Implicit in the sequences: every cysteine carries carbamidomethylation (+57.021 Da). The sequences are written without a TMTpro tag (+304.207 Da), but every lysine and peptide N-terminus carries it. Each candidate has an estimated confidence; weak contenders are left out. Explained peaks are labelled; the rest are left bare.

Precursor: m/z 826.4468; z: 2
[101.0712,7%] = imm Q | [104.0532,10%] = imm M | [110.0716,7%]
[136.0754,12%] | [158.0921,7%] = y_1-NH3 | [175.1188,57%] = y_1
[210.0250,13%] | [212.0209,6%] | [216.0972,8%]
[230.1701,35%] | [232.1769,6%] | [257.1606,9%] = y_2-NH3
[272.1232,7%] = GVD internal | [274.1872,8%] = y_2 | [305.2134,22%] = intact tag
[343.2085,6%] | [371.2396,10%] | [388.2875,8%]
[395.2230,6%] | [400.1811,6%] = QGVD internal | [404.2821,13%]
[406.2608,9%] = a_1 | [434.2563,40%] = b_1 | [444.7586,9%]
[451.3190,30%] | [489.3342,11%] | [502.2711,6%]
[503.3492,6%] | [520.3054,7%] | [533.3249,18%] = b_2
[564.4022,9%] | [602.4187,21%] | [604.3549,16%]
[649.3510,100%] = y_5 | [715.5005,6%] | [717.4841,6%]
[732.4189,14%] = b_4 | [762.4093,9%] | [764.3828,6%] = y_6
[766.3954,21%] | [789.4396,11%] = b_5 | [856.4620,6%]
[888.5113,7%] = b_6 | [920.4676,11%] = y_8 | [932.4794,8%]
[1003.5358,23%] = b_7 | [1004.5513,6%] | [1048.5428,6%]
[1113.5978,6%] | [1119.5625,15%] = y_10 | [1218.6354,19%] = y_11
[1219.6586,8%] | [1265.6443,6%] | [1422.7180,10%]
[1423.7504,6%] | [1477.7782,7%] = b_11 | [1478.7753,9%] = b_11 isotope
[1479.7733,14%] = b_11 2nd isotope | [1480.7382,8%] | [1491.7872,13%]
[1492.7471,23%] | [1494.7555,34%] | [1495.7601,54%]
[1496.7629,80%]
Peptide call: EVAQGVDMMIVR, very high, 99%
Molecular formula: C64[13C]7H123N17[15N]2O21S2; Monoisotopic mass: 1650.8758 Da; Precursor error: +2.0 ppm; Order taken from the database: A3-Q4, M8-I10

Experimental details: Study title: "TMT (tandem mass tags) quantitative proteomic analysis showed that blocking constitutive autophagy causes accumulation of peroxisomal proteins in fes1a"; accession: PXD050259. The sample was taken from Arabidopsis thaliana. The sample: material: seedlings; medium: MS solid medium. The enzyme used for digestion was trypsin. Instrument = Q Exactive HF; fragmentation = HCD.